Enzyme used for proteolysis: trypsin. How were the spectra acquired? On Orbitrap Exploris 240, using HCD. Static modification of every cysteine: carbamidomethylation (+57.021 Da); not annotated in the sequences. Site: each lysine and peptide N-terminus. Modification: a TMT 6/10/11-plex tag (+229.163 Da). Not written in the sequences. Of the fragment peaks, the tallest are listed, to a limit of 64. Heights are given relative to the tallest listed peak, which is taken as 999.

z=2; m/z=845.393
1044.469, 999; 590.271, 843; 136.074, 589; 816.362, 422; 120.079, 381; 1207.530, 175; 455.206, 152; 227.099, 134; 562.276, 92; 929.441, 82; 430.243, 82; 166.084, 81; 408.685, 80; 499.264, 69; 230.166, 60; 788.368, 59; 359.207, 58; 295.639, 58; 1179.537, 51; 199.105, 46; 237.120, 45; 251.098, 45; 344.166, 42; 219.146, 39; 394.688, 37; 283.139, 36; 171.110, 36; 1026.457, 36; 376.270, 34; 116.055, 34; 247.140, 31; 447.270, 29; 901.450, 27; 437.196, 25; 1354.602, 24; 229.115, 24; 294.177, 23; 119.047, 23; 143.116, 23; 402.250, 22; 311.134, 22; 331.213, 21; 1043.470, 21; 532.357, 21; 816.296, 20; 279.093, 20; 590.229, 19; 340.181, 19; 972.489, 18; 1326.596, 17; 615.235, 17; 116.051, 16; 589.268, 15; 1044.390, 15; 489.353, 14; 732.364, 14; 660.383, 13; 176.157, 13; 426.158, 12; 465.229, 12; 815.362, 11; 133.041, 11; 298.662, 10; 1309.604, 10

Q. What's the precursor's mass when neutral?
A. The neutral mass is 1688.771 Da, from (m/z − 1.00728) × 2.

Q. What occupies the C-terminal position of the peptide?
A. F (phenylalanine).

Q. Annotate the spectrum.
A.
ion	m/z
y1 +F	166.084
y2 +A	237.120
b1 +E	359.207
b2 +A	430.243
b3 +C	590.271
b5 +PE	816.362
b6 +L	929.441
b7 +D	1044.469
b8 +Y	1207.530
b9 +F	1354.602
b7-H2O	1026.457
a1	331.213
a2	402.250
a3	562.276
a5	788.368
a6	901.450
a8	1179.537
a9	1326.596
internal VA-CO	143.116
internal VA	171.110
internal PE-CO	199.105
internal FV-CO	219.146
internal PE	227.099
internal LD	229.115
internal FV	247.140
internal DY-CO	251.098
internal DY	279.093
internal YF-CO	283.139
internal YF	311.134
internal PEL	340.181
internal DYF	426.158
internal PELD	455.206
imm(F)	120.079
imm(C(cam))	133.041
imm(Y)	136.074
whole tag	230.166

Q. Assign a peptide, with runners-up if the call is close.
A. EACPELDYFVAF
Estimated confidence: very high

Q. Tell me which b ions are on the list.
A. b1, b2, b3, b5, b6, b7, b8 and b9.

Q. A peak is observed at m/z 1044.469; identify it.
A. The ion observed at m/z 1044.469 is b7. It represents the first 7 residues (EACPELD), charge 1+.